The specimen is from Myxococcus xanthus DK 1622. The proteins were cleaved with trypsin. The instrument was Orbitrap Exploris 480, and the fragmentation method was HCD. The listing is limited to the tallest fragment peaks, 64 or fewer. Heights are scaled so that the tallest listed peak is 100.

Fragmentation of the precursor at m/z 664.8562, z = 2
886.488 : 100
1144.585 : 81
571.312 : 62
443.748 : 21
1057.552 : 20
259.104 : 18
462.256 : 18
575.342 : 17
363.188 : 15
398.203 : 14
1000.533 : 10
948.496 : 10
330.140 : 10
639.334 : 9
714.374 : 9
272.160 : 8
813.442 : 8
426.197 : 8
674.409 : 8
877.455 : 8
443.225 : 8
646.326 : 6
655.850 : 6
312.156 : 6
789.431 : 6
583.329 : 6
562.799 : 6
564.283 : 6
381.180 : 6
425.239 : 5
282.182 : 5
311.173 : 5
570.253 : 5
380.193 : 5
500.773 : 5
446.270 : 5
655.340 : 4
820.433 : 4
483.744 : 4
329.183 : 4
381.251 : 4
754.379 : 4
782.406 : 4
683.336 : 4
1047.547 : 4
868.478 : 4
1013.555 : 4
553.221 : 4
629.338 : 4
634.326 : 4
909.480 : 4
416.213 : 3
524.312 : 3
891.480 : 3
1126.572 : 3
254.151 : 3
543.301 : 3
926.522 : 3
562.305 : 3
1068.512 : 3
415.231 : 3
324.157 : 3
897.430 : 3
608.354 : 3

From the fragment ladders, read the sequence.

With a charge of 2+, the precursor at m/z 664.8562 amounts to 1327.698 Da as a neutral molecule.

From a start of water plus a proton (19.018), the y ions read from the C-terminal end:
y 363.188: +344.170 = a stretch of undetermined residues
y 462.256: +99.068 = V
y 575.342: +113.086 = L/I
y 674.409: +99.067 = V
y 789.431: +115.022 = D
y 886.488: +97.057 = P
y 1000.533: +114.045 = N
y 1057.552: +57.019 = G
y 1144.585: +87.033 = S
MH+ exceeds the last y ion by 184.12, corresponding to a gap that may be A + L/I (this step gives no order)

Stepping through the b ions from the N-terminus, beginning from a proton (1.007):
b 272.160: +271.153 = a stretch of undetermined residues
b 329.183: +57.023 = G
b 443.225: +114.042 = N
b 754.379: +311.154 = a stretch of undetermined residues

The steps fix [184.12]SGNPDVLV[344.170], where a mass stands for residues that they leave open. L is written for L/I.

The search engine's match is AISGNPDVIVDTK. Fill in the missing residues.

184.12 = AI (calculated 184.121)
344.170 = DTK (calculated 344.170)
Calculated mass 1327.698 Da; observed 1327.698 Da.

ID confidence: very strong, 99%
Fragment annotation: b3-H2O at 254.15, internal SGN at 259.10, b3 at 272.16, b4-H2O at 311.17, internal PDV at 312.16, b4 at 329.18, y3 at 363.19, a5 at 415.23, internal PDVI at 425.24, b5-NH3 at 426.20, b5 at 443.23, y8(2+) at 443.75, y4 at 462.26, y9(2+) at 500.77, internal PDVIV at 524.31, y11-NH3(2+) at 564.28, y5 at 575.34, y12(2+) at 629.34, internal PDVIVD at 639.33, prec-H2O(2+) at 655.85, y6 at 674.41, b8 at 754.38, y7 at 789.43, y8-H2O at 868.48, y8 at 886.49, y9 at 1000.53, y10 at 1057.55, y11-H2O at 1126.57, y11 at 1144.59